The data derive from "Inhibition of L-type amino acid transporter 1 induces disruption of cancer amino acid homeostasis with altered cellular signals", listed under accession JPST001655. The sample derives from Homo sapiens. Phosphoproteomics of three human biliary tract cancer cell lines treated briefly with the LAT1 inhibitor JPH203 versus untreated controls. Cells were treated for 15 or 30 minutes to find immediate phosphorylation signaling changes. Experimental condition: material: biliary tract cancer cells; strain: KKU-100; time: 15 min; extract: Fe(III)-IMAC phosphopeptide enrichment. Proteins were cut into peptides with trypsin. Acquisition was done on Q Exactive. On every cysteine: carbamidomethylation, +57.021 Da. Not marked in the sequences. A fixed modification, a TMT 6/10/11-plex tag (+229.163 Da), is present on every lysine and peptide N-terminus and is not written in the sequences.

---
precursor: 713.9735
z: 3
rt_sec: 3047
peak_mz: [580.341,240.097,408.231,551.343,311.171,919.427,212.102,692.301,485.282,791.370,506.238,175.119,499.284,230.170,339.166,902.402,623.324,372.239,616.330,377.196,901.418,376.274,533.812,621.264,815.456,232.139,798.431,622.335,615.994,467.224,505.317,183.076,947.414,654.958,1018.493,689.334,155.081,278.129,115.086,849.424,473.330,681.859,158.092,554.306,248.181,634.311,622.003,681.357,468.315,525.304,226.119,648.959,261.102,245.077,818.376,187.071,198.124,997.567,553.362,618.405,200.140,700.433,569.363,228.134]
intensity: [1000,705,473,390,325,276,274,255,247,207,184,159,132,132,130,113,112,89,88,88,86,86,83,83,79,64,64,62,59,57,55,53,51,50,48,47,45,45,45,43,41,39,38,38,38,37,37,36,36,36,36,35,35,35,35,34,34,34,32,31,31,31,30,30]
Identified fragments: {"175.119": "y1 +R", "232.139": "y2 +G", "485.282": "y5 +PGV", "700.433": "b4", "815.456": "b5 +D", "408.231": "b5²⁺", "158.092": "y1-NH3", "554.306": "y6-H3PO4", "468.315": "b2-NH3", "569.363": "b3-NH3", "798.431": "b5-NH3", "997.567": "b7-H3PO4", "499.284": "b7-H3PO4²⁺", "230.170": "whole tag"}
Likeliest peptide: RVTNDIS(ph)PES(ph)S(ph)PGVGR [favoured, 80%] or something unlisted [outside chance, 20%]